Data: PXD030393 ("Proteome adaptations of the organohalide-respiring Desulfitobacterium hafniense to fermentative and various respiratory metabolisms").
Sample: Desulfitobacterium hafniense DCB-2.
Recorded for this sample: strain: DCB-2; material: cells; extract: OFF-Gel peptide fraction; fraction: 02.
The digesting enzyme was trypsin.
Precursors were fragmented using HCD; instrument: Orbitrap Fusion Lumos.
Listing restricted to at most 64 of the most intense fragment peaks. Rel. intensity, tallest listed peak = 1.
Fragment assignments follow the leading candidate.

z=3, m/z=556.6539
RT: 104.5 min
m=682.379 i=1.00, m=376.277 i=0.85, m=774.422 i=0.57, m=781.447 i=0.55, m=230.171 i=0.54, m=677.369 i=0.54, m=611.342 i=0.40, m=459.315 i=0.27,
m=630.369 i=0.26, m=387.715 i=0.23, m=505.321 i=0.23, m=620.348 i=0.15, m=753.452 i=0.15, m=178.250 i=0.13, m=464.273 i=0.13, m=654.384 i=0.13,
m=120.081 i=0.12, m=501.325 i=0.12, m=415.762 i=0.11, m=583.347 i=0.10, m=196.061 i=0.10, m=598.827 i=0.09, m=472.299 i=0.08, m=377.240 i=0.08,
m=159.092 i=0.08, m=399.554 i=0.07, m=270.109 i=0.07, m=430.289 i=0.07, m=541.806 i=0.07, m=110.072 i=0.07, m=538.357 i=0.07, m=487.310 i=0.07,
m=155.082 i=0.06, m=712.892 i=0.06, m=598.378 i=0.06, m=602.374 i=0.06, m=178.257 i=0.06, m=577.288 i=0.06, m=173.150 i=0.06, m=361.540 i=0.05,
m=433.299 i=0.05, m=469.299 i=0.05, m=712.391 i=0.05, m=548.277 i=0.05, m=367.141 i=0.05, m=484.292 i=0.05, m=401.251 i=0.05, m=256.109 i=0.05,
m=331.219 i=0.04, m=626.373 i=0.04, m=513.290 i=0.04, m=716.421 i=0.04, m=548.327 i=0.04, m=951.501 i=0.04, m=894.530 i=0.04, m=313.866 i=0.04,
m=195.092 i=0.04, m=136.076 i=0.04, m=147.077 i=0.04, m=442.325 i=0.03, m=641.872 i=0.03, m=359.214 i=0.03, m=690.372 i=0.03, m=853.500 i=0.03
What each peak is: 376.277 -> y1 +K(tmt), 505.321 -> y2 +E, 620.348 -> y3 +D, 677.369 -> y4 +G, 774.422 -> y5 +P, 387.715 -> y5++, 377.240 -> b1 +(tmt)-F, 464.273 -> b2 +S, 611.342 -> b3 +F, 682.379 -> b4 +A, 781.447 -> b5 +V, 894.530 -> b6 +I, 487.310 -> y2-H2O, 583.347 -> a3, 654.384 -> a4, 753.452 -> a5, 155.082 -> int PG, 270.109 -> int PGD, 120.081 -> Imm-F, 230.171 -> whole tag
Best hit: (tmt)-FSFAVIPGDEK(tmt)
Conf.: almost certain, 99%
Alternative assignments: none in contention
Mods: a TMT 6/10/11-plex tag on the N-terminus and a TMT 6/10/11-plex tag on K11
Theoretical neutral mass: 1666.9336 Da
Precursor mass error: +3.8 ppm
Matched intensity: 67%
Bonds covered: 10 of 10
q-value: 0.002
Organism: Desulfitobacterium hafniense
Stretches of unproven order: none